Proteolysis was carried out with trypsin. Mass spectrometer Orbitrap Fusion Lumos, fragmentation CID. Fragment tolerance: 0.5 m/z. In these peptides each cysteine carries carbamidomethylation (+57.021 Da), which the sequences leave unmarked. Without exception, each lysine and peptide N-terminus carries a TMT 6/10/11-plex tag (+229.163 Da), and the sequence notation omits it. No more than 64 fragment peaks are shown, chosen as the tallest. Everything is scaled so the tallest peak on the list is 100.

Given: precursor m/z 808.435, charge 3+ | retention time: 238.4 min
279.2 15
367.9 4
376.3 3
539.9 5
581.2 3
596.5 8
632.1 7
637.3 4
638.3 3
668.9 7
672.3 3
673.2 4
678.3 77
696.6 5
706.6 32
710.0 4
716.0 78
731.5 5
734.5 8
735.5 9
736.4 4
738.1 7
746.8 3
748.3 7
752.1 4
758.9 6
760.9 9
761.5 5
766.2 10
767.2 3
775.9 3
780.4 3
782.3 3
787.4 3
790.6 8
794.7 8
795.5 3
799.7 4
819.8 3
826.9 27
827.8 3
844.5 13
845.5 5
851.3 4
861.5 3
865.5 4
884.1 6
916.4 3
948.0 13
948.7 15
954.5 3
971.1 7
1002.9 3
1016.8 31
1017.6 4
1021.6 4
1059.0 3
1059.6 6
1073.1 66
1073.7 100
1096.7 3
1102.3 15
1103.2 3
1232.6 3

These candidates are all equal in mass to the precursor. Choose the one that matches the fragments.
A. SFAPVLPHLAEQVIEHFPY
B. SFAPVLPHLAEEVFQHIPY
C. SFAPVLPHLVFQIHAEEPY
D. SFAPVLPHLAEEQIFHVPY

The answer is B. Count the b and y ions that match: 13 for A, 16 for B, 10 for C and 14 for D.

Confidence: 99%
Explained peaks:
| m/z | ion |
|---|---|
| 716.0 | b17+++ |
| 678.3 | b16+++ |
| 1073.1 | b17++ |
| 1016.8 | b16++ |
| 279.2 | y2+ |
| 948.0 | b15++ |
| 844.5 | b6+ |
| 760.9 | b12++ |
| 790.6 | y13++ |
| 596.5 | b9++ |
| 632.1 | b10++ |
| 884.1 | b14++ |
| 845.5 | b6+ 13C |
| 731.5 | b5+ |
| 696.6 | b11++ |
| 787.4 | y6-NH3+ |
| 1232.6 | y10+ |